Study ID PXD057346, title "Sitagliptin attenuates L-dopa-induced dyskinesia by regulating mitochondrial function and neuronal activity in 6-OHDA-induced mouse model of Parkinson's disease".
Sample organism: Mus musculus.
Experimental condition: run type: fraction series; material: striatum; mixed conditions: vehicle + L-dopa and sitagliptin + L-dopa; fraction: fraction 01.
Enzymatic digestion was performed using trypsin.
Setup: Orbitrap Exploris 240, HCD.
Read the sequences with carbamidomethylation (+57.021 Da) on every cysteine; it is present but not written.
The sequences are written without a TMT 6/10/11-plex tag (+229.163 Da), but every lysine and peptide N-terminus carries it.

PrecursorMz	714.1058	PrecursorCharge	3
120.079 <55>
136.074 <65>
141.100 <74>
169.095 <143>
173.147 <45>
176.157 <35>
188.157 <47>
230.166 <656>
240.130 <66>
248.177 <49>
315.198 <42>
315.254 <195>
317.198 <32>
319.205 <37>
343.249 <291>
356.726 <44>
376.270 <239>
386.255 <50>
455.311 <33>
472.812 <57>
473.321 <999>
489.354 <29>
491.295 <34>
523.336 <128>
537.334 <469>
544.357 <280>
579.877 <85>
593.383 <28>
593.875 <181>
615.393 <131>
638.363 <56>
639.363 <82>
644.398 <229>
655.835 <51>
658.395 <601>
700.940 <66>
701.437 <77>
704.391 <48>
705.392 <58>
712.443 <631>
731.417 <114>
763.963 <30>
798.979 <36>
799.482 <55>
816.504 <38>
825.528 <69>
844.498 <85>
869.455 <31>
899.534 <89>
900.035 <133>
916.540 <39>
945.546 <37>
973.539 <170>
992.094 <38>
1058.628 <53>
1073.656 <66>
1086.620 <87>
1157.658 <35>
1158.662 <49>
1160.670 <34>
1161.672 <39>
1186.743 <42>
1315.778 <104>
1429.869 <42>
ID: LPKFEIELPAAPK
Confidence in the match: confident, 99%
Other possibilities: none
Mass error: -14.9 ppm
Explained intensity: 76%
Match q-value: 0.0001
Protein: Regulator of MON1-CCZ1 complex (Rmc1, Q8VC42)
Protein's organism: Mus musculus
Precursor neutral mass: 2139.296 Da
Residues whose order the peaks leave open: P2-F4
Fragment matches:
- 473.321: y2
- 230.166: cleaved tag
- 712.443: y5
- 658.395: b7^2+
- 537.334: b5^2+
- 343.249: b1
- 544.357: y3
- 376.270: y1
- 315.254: a1
- 593.875: b6^2+
- 973.539: PKFEIE internal
- 169.095: PA internal
- 900.035: y12^2+ isotope
- 615.393: y4
- 731.417: PKFE internal
- 1315.778: b7
- 899.534: y12^2+
- 844.498: PKFEI internal
- 141.100: PA-CO internal
- 825.528: y6
- 240.130: PAA internal
- 1073.656: b5
- 472.812: b4^2+
- 120.079: immonium F
- 799.482: b10^2+ isotope
- 356.726: y5^2+
- 1186.743: b6
- 798.979: b10^2+
- 455.311: y2-H2O